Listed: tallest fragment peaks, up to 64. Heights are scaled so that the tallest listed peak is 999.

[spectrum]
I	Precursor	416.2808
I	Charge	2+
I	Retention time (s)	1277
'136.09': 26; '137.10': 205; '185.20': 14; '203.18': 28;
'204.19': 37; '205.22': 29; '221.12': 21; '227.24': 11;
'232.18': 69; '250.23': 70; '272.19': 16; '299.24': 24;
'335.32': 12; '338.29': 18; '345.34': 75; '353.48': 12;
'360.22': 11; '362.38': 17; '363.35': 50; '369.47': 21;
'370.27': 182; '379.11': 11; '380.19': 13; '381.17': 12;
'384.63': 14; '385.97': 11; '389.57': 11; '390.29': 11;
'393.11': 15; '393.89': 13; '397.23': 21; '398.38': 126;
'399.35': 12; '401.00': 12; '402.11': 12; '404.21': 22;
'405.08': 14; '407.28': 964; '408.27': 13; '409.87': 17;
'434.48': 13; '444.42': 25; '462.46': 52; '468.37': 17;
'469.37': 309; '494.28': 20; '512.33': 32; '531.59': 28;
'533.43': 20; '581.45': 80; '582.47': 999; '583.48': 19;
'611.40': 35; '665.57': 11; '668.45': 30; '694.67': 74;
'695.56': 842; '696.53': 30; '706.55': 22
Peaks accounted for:
299.24 y2 +NR[Label:13C(6)15N(4)]
370.27 y3 +A
469.37 y4 +V
582.47 y5 +L
695.56 y6 +L
250.23 b2 +K[Label:13C(6)15N(2)]L
363.35 b3 +L
462.46 b4 +V
232.18 b2-H2O
345.34 b3-H2O
444.42 b4-H2O
407.28 precursor-H2O++
583.48 y5 isotope
696.53 y6 isotope
Call: K[Label:13C(6)15N(2)]LLVANR[Label:13C(6)15N(4)] (prob. 0.99)
Mass error: +1.6 ppm | Explained intensity: 75% | Protein: Pyruvate carboxylase (pycA, A0A0H3JRU9) | Protein positions: 6-12 | Precursor neutral mass: 830.547 Da | Residues the ladder does not order: N6-R7

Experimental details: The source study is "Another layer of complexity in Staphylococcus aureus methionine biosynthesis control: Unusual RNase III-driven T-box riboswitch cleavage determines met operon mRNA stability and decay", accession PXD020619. The specimen is from Staphylococcus aureus subsp. aureus str. Newman. Peptides were generated by digestion with trypsin. Fragmentation was done with CID. Low-resolution MS/MS; allow 0.5 m/z on fragment masses.